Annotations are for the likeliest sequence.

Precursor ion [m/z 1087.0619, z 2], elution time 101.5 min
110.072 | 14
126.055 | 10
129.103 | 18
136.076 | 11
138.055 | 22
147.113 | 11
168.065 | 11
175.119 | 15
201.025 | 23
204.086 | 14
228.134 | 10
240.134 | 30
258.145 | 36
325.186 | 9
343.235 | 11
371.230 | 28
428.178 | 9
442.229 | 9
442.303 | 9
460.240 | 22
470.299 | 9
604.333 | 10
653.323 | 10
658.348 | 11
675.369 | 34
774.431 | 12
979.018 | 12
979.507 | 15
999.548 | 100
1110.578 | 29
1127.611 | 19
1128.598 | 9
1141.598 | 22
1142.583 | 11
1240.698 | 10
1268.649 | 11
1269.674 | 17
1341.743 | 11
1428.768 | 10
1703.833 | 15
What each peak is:
129.103  y1-H2O
147.113  y1
228.134  QV internal
240.134  b3-H2O
258.145  b3
325.186  PQV internal
343.235  a4
371.230  b4
442.229  AQEL internal
442.303  a5
470.299  b5
604.333  y5
653.323  PQVAQE internal
658.348  y6-NH3
675.369  y6
774.431  y7
999.548  y9
1110.578  y10-NH3
1127.611  y10
1240.698  y11
1341.743  y12
1428.768  y13
1703.833  y15
Proposed peptide: GSLLVDC[Carbamidomethyl]STIQPQVAQELSK
Chance of being right: 0.99
PTMs: carbamidomethylation on C7; Formula: C92H157N25O33S; Monoisotopic mass: 2172.1096 Da; Mass error: -0.2 ppm; Matched intensity: 65%; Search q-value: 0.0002; From protein: 3-hydroxyisobutyrate dehydrogenase (GEV33_009687, A0A8J6HE63); Precursor neutral mass: 2172.109 Da; Order taken from the database: G1-L3, D6-C7, P12-Q13, Q16-S19

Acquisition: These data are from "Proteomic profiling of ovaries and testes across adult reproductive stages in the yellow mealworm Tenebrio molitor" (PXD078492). Sample source (organism): Tenebrio molitor. The study profiles the proteomes of adult yellow mealworm gonads to follow reproductive ageing. Ovaries and testes were taken from one eclosion cohort at 1, 20 and 50 days after eclosion: newly emerged adults, peak oviposition and post-peak. Sample conditions: material: ovary; time: 1 days post-eclosion. The peptides come from proteins digested with trypsin. Spectra from Q Exactive HF, fragmentation method HCD.